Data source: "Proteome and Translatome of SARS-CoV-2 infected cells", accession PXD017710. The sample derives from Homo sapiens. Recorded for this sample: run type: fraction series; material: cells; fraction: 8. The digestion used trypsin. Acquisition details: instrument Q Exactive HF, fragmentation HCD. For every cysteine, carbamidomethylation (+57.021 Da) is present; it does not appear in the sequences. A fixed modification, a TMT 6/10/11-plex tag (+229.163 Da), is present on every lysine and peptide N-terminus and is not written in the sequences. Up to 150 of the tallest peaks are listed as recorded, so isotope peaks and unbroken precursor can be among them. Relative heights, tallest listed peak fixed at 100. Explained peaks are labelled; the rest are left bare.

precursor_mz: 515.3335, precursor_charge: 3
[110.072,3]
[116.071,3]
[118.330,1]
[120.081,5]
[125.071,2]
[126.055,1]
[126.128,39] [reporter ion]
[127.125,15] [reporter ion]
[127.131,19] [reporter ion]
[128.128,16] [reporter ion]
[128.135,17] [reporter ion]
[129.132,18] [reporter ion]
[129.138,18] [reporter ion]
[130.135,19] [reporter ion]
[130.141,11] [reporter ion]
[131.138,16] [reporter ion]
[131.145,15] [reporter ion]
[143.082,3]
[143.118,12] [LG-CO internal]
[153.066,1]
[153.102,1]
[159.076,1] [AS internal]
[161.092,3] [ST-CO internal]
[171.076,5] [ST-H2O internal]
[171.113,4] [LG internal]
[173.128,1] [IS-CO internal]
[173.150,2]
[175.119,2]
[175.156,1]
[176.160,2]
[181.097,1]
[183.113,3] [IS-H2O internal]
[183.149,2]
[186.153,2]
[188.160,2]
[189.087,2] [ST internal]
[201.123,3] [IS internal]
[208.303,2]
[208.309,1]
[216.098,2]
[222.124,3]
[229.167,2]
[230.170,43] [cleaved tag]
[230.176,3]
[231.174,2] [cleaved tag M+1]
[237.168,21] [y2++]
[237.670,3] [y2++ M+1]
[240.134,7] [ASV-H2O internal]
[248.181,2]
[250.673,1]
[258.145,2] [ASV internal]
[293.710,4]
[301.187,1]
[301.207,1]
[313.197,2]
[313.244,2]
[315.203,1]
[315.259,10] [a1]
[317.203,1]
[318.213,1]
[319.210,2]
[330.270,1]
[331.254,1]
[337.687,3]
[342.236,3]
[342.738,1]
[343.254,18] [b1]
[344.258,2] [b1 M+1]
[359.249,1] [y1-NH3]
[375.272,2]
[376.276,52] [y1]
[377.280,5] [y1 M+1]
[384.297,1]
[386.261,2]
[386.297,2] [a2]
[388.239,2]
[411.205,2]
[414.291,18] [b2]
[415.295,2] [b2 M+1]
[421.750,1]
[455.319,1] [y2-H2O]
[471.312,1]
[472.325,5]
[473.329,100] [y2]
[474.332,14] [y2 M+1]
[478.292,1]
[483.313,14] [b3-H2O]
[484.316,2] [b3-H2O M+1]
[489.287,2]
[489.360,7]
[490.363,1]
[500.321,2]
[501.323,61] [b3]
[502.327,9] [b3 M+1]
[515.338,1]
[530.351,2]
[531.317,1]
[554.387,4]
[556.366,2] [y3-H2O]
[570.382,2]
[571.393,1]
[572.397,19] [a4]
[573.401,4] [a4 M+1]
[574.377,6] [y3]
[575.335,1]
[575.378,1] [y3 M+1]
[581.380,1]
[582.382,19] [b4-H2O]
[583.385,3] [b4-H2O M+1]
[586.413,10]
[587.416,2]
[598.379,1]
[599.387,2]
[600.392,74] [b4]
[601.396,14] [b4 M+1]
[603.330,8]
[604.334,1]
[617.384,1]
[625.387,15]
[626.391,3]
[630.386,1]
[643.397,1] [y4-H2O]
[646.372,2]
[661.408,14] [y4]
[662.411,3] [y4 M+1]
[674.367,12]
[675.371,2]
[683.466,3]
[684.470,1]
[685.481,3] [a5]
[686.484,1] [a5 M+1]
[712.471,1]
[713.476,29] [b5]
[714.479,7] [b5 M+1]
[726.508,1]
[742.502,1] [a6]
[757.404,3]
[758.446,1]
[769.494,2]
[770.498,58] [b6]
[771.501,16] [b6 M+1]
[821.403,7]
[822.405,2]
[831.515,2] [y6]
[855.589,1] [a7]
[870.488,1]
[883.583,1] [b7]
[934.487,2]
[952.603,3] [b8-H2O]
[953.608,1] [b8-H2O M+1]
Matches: {"IASVLGISTPK": "99%"}
Molecular formula: C65[13C]8H128N14[15N]2O19 | Theoretical neutral mass: 1542.9751 Da | Share of listed intensity explained: 82% | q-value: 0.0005 | From protein: Protein FAM177A1 (FAM177A1, Q8N128) | Location: 121-131 | Species: Homo sapiens | Neutral mass: 1542.979 Da | Order not shown by the fragments: none